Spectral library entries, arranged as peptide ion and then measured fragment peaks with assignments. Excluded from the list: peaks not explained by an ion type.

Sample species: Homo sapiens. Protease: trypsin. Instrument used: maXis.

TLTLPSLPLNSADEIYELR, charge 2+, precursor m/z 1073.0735
298.175(4) b3-H2O
316.189(25) b3
411.257(29) b4-H2O
429.269(22) b4
526.333(6) b5
580.304(7) y4
595.350(14) b6-H2O
613.357(9) b6
708.423(20) b7-H2O
726.443(21) b7
937.457(5) y7
1064.067(17) precursor-H2O^2
1209.571(5) y10
1419.728(100) y12
1619.827(10) y14
1716.884(99) y15
1931.001(11) y17
Confidence: 99%

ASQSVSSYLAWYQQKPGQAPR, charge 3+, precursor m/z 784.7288
269.125(3) b3-H2O
356.156(7) b4-H2O
374.168(4) b4
455.225(16) b5-H2O
473.238(3) b5
625.342(20) y6
647.299(3) b7
753.433(3) y7
1089.549(3) b20^2
1097.560(3) y19^2
1172.626(14) y10
1429.730(12) y12
1542.818(10) y13
1705.881(12) y14
1792.921(22) y15
1879.940(100) y16
1979.009(37) y17
2066.047(73) y18
2176.119(14) y19-H2O
2194.130(6) y19
Confidence: 99%